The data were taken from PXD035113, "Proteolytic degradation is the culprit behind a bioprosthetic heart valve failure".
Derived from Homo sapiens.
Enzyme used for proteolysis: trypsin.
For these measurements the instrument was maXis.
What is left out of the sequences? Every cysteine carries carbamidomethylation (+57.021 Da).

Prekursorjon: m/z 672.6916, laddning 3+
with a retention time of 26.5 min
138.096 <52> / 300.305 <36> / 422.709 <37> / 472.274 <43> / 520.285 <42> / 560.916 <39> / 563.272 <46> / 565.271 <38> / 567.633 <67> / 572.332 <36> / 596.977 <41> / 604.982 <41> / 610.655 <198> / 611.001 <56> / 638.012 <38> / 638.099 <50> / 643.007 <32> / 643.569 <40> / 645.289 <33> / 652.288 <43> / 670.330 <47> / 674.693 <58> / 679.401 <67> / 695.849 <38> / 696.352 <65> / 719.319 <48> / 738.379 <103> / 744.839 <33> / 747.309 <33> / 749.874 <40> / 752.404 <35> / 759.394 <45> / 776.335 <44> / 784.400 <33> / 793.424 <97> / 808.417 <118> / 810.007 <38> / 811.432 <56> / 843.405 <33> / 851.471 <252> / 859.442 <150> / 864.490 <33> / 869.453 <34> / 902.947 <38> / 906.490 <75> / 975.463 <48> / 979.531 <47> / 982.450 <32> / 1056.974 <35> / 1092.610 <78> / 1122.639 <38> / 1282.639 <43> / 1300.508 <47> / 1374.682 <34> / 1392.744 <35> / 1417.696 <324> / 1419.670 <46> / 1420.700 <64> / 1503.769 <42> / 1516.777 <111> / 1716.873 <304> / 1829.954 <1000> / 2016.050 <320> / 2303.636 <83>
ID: SVLTVVHQDWLNGKEYK
Reliability: 0.99
Not ruled out: none
Calculated mass: 2015.0476 Da
Mass error: +2.6 ppm
Source protein: Immunoglobulin heavy constant gamma 2 (IGHG2, P01859)
Protein's organism: Homo sapiens
Observed mass: 2015.053 Da
Marked peaks:
| m/z | ion |
|---|---|
| 610.655 | y15³⁺ |
| 738.379 | y6 |
| 749.874 | y12-H2O²⁺ |
| 808.417 | y13²⁺ |
| 851.471 | y7 |
| 864.490 | b8 |
| 906.490 | y15-H2O²⁺ |
| 979.531 | b9 |
| 1392.744 | b12 |
| 1417.696 | y11 |
| 1516.777 | y12 |
| 1716.873 | y14 |
| 1829.954 | y15 |